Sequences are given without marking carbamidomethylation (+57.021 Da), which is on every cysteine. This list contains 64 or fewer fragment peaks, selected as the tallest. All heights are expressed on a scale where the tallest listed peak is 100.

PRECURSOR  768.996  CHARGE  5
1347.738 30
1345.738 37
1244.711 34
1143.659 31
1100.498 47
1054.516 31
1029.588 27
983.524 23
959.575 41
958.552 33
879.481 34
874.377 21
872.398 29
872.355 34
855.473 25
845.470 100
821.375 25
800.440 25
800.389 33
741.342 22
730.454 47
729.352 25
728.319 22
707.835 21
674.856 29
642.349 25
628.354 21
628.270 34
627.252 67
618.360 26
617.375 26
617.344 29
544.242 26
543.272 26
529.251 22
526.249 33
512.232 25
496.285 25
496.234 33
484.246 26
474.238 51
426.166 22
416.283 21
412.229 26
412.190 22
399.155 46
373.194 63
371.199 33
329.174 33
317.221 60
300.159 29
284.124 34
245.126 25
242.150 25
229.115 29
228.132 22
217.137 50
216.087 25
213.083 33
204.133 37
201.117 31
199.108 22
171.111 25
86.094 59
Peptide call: MIQTPDADLDVTNIIQADEPTTLTTNALDLNSVLGK
Probability correct: 90%
Modifications: none
Bonds covered: 14 of 35
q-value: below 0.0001
Protein match: Aminoacyl tRNA synthase complex-interacting multifunctional protein 2 (AIMP2, Q13155)
Order taken from the database: M1-Q3, P5-D8, L9-D10, V11-E19, P20-L23, L30-S32, G35-K36
Marked peaks: 204.13 y2; 317.22 y3; 416.28 y4; 730.45 y7; 845.47 y8; 958.55 y9; 1029.59 y10; 1143.66 y11; 1345.74 y13; 879.48 y17^2; 373.19 b3; 474.24 b4; 872.40 b8; 1100.50 b10; 217.14 a2; 284.12 int(PDA); 399.16 int(PDAD); 86.09 Imm-L/I

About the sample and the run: Biological source: Homo sapiens. Sample conditions: material: induced pluripotent stem cells; strain: 32R1-P32. The protease here was trypsin. What were the spectra measured on? TripleTOF 5600.